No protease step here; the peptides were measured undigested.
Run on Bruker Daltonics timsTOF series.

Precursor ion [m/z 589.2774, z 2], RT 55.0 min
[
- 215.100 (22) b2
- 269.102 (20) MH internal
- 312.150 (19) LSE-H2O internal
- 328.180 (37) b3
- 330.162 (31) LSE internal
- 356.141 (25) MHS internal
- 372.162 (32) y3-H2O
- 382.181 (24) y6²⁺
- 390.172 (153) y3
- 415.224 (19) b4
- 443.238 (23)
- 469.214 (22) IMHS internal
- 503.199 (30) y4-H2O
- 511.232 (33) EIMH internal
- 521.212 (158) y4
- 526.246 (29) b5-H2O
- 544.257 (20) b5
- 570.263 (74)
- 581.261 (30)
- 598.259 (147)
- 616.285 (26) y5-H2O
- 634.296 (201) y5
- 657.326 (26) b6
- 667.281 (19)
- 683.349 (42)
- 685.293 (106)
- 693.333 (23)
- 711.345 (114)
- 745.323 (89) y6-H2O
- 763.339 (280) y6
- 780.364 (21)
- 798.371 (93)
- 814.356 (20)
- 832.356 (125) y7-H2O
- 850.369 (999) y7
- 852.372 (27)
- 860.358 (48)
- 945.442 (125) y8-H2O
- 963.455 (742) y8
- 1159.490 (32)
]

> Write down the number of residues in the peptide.
10 residues in total.

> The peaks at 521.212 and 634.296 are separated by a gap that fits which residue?
Subtraction gives 113.084, which matches the residue mass of leucine or isoleucine (L/I) (113.084).

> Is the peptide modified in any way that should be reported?
Negative.

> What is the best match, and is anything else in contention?
1) DVLSEIMHSF	99%

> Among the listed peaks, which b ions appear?
b2, b3, b4, b5 and b6.

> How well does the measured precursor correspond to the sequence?
Computed m/z 589.2815, giving -7.0 ppm error.